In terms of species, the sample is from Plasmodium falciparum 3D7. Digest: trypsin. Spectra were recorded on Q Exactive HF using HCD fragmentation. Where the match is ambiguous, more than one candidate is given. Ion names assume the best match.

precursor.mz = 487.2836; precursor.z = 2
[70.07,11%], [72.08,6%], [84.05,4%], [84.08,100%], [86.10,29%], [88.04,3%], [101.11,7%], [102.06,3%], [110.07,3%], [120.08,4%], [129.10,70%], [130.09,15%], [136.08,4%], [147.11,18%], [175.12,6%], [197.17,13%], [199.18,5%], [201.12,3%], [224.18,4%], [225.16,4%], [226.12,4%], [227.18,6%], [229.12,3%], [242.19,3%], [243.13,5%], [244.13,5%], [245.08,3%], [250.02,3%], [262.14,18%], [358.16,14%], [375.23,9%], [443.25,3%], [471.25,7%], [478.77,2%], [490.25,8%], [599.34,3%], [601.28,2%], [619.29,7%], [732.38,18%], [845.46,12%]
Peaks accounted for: y1+ +K = 147.11, y2+ +D = 262.14, y3+ +I = 375.23, y4+ +D = 490.25, y5+ +E = 619.29, y6+ +L = 732.38, y7+ +L = 845.46, b2+ +KL = 242.19, b5+ +LED = 599.34, y1-H2O+ = 129.10, y1-NH3+ = 130.09, y2-H2O+ = 244.13, y5-H2O+ = 601.28, b2-H2O+ = 224.18, b2-NH3+ = 225.16, a1+ = 101.11, prec-NH3++ = 478.77, internal LED = 358.16, internal LLED = 471.25, imm. E-H2O = 84.05, imm. K-NH3 = 84.08, imm. L/I = 86.10, imm. D = 88.04, imm. E = 102.06
Candidates, best first: {"KLLEDIDK": "secure, 99%"}
PTMs: none; Elemental formula: C43H76N10O15; Share of listed intensity explained: 82%; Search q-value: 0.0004; Order not fixed by the main ion series: none